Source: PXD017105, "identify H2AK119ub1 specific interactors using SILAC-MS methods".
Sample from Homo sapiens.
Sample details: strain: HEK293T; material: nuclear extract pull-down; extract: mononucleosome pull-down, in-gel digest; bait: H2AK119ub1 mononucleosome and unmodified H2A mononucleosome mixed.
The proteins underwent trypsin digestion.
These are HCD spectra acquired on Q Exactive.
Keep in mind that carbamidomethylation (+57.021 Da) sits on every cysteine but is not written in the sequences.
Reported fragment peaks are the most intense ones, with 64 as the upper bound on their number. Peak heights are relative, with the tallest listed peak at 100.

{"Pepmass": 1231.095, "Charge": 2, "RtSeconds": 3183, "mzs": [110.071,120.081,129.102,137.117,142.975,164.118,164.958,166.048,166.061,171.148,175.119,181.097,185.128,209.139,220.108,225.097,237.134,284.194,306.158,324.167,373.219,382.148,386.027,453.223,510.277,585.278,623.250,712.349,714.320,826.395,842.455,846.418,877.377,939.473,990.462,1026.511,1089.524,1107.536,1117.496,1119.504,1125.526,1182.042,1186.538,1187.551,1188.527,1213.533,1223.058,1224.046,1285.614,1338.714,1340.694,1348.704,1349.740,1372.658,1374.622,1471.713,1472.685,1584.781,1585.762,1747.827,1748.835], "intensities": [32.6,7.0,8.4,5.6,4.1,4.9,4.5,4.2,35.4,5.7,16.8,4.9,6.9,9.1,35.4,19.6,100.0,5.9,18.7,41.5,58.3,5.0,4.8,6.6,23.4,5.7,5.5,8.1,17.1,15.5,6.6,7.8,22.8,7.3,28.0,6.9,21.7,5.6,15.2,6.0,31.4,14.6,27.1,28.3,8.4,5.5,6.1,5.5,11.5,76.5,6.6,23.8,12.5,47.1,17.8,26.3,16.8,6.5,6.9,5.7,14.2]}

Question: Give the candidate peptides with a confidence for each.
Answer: VHSFGGEYLVSVCSINAMHPTR
Estimated confidence: 0.99
Alternatives: none in contention

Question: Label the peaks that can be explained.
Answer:
110.07	Imm-H
120.08	Imm-F
175.12	y1
209.14	a2
225.10	HS internal
237.13	b2
306.16	b3-H2O
324.17	b3
373.22	y3
453.22	b4-H2O
510.28	y4
585.28	b6
712.35	y6
714.32	b7
826.40	y7
877.38	b8
939.47	y8
990.46	b9
1026.51	y9
1089.52	b10
1186.54	y10
1187.55	y10 M+1
1285.61	y11
1372.66	y12
1471.71	y13
1584.78	y14

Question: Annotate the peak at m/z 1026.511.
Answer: m/z 1026.511 corresponds to y9, i.e. the last 9 residues (SINAMHPTR), charge 1+.

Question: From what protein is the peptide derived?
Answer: WD repeat-containing protein 76 (WDR76, Q9H967), residues 584 to 605.

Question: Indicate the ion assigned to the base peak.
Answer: The identity of the m/z 237.134 peak is b2: the first 2 residues (VH), charge 1+.

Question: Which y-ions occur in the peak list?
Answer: y1, y3, y4, y6, y7, y8, y9, y10, y11, y12, y13 and y14.